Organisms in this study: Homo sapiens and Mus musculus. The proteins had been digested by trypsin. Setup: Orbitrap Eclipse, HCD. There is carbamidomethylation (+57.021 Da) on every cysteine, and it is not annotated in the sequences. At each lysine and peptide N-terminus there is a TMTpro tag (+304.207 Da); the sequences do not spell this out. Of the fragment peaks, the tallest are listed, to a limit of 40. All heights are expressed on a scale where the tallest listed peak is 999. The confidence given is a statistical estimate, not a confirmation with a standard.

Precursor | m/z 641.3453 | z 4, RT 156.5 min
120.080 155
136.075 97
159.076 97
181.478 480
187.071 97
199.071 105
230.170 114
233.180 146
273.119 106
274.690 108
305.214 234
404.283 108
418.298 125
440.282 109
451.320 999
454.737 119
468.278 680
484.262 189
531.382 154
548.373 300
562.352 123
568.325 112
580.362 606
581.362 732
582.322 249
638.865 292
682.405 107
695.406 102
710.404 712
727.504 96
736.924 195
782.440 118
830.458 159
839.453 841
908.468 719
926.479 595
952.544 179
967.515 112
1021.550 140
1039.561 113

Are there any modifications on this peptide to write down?
No.

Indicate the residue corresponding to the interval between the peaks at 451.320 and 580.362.
The interval measures 129.042 and matches glutamate (E), residue mass 129.043.

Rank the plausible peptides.
  YIEESIGESANLLGAMEK	0.99

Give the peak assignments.
451.32: y(1)
580.36: y(2)
782.44: y(4)
952.54: y(6)
468.28: b(1)
581.36: b(2)
710.40: b(3)
839.45: b(4)
926.48: b(5)
1039.56: b(6)
562.35: y(2)-H2O
908.47: b(5)-H2O
1021.55: b(6)-H2O
440.28: a(1)
682.41: a(3)
159.08: internal-SA
187.07: internal-GE
273.12: internal-SAN
136.08: imm. Y
305.21: tag ion